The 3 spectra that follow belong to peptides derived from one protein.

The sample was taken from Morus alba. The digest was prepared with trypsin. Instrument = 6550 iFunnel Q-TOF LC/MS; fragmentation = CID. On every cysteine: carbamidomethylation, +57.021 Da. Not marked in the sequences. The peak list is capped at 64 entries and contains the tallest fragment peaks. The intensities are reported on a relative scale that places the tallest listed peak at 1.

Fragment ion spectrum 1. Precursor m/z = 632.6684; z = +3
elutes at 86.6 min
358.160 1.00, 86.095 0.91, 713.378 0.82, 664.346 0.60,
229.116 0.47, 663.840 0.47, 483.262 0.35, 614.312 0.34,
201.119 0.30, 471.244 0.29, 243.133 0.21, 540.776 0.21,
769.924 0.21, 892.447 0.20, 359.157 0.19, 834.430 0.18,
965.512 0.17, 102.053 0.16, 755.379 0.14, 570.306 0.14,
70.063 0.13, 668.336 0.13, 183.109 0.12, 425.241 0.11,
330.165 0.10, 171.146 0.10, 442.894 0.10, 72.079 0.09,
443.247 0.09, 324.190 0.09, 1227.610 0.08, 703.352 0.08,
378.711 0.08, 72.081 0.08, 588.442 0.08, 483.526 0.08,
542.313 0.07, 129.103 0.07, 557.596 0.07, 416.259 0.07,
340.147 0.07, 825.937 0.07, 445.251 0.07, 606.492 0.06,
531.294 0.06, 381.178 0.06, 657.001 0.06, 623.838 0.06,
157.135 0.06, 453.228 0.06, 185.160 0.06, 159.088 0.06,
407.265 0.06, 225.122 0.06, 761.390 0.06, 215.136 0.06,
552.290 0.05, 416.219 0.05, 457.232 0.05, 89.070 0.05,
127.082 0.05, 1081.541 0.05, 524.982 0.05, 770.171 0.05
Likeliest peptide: LDEIVVFDPLSHDQLR, 0.99
Ions assigned:
y3 416.259
y4 531.294
y5 668.336
y6 755.379
y8 965.512
y8++ 483.262
y9++ 540.776
y10 1227.610
y10++ 614.312
y11++ 663.840
y12++ 713.378
y13++ 769.924
y14++ 834.430
b2 229.116
b3 358.160
b4 471.244
b5 570.306
y14-NH3++ 825.937
b3-H2O 340.147
b4-H2O 453.228
a2 201.119
a3 330.165
a4 443.247
internal-EI-H2O 225.122
internal-EI 243.133
internal-DEIV 457.232
imm(P) 70.063
imm(V) 72.081
imm(L/I) 86.095
y11++ isotope 664.346

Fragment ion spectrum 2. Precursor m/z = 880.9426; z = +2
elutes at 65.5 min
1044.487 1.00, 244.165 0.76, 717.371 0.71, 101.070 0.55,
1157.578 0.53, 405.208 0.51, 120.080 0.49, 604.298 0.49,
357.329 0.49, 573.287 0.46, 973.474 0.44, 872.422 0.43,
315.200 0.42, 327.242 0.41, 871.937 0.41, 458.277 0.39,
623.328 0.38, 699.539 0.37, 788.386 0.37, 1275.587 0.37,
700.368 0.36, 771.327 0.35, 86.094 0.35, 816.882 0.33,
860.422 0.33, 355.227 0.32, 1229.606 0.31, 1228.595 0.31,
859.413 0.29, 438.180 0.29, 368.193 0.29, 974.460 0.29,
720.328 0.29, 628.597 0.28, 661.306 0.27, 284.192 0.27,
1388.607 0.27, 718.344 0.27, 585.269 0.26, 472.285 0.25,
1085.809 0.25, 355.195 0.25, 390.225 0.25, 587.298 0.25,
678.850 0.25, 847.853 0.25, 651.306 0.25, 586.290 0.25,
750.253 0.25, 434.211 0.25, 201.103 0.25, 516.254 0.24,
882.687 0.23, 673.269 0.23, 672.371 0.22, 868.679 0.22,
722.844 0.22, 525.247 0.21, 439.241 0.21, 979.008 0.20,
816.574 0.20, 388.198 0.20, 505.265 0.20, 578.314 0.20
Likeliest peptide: GIFSQAIANAAGSEEAPK, 0.99
Ions assigned:
y2 244.165
y3 315.200
y5 573.287
y8 788.386
y9 859.413
y10 973.474
y11 1044.487
y12 1157.578
y13 1228.595
y14++ 678.850
b4 405.208
b6 604.298
b5-NH3 516.254
b6-H2O 586.290
b7-NH3 700.368
parent-H2O++ 871.937
parent-NH3++ 872.422
imm(L/I) 86.094
imm(Q) 101.070
imm(F) 120.080
y13 isotope 1229.606

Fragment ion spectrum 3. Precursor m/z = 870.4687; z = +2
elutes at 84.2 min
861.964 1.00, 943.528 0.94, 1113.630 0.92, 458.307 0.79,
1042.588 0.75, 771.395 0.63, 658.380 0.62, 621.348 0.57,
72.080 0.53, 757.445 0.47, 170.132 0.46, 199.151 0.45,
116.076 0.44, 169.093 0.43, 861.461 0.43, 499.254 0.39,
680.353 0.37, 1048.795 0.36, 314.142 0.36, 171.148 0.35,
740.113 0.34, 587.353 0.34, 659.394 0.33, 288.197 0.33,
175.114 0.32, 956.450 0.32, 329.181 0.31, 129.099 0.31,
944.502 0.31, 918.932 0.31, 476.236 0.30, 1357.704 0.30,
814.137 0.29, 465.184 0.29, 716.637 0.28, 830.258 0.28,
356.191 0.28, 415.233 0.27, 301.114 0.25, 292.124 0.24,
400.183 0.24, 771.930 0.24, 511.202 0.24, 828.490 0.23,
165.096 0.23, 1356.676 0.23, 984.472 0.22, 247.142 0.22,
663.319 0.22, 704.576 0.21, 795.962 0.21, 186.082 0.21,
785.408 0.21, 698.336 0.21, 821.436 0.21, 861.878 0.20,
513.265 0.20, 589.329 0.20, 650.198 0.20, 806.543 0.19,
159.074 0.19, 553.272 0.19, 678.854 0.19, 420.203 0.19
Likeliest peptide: VVGQDQAVDAVAEAVLR, 0.99
Ions assigned:
y4 458.307
y5 587.353
y6 658.380
y7 757.445
y8 828.490
y9 943.528
y10 1042.588
y11 1113.630
y12++ 621.348
y13++ 678.854
y15++ 771.395
b5 499.254
b7 698.336
a2 171.148
parent-H2O++ 861.461
parent-NH3++ 861.964
internal-GQD 301.114
internal-VGQD 400.183
imm(V) 72.080

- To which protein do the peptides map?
  Chaperone protein (L484_004713, W9RSC3, Morus notabilis).

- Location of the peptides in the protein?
  GIFSQAIANAAGSEEAPK (44-61), VVGQDQAVDAVAEAVLR (571-587), LDEIVVFDPLSHDQLR (759-774).

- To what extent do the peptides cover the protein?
  Sequence coverage: 51/911 residues, 6%.